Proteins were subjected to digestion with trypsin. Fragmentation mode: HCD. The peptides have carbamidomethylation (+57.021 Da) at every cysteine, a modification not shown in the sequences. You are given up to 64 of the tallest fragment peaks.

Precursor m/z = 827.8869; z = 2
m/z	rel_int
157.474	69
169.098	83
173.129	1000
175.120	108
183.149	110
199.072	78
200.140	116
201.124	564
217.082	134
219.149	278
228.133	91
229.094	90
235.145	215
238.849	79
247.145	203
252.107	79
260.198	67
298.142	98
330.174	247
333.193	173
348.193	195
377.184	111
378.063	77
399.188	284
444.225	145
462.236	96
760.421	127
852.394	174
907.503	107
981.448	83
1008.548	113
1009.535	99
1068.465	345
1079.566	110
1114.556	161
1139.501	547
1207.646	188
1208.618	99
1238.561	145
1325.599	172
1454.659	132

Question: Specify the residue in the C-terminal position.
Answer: K = lysine.

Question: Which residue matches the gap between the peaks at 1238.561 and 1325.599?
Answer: Gap 87.038: serine (S), residue mass 87.032.

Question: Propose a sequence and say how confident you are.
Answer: SIESVASENFEEWK, probability 0.99

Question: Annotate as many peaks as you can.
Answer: 173.129 a2; 201.124 b2; 1139.501 y9; 1068.465 y8; 399.188 b4-H2O; 852.394 y6; 333.193 y2; 1325.599 y11; 444.225 y3-H2O; 1238.561 y10; 217.082 internal ES; 1454.659 y12; 462.236 y3; 981.448 y7; 199.072 internal ES-H2O

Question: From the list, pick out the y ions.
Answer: y2, y3, y6, y7, y8, y9, y10, y11 and y12.

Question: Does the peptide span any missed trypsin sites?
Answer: No site was missed.

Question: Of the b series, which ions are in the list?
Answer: b2.